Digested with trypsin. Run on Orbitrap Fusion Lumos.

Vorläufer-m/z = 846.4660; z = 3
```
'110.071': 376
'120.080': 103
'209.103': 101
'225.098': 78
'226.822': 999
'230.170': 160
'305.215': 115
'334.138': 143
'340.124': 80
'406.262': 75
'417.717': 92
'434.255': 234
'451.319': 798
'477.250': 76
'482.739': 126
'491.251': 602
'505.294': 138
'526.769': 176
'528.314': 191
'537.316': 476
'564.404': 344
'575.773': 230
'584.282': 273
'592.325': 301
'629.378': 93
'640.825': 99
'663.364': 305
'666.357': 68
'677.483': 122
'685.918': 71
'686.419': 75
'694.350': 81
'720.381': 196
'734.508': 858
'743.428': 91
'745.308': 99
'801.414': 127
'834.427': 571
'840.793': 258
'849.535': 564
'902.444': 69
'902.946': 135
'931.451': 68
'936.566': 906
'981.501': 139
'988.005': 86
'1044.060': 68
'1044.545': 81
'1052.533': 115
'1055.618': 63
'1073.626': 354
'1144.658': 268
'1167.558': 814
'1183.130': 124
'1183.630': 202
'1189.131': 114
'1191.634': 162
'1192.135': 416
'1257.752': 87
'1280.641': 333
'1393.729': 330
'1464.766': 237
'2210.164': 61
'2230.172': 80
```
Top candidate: [TMTpro]-EASAGNFADLLAHSDGLIK[TMTpro]
Probability correct: 99%
Elemental formula: C100[13C]14H183N25[15N]4O35
Monoisotopic mass: 2536.3782 Da
Precursor error: -0.8 ppm
Cleavages seen: 18 of 18
Precursor neutral mass: 2536.376 Da
Ions assigned: 110.071: imm. H; 120.080: imm. F; 209.103: internal AH; 225.098: internal HS; 305.215: whole tag; 334.138: internal FAD; 340.124: internal HSD; 406.262: a1+; 434.255: b1+; 451.319: y1+; 505.294: b2+; 528.314: y7-H2O++; 537.316: y7++; 564.404: y2+; 592.325: b3+; 629.378: y9++; 663.364: b4+; 677.483: y3+; 685.918: y10++; 686.419: y10++ isotope; 720.381: b5+; 734.508: y4+; 743.428: y11++; 801.414: b13++; 834.427: b6+; 840.793: p-NH3+++; 849.535: y5+; 902.444: b15++; 902.946: b15++ isotope; 936.566: y6+; 981.501: b7+; 1052.533: b8+; 1055.618: y7-H2O+; 1073.626: y7+; 1144.658: y8+; 1167.558: b9+; 1257.752: y9+; 1280.641: b10+; 1393.729: b11+; 1464.766: b12+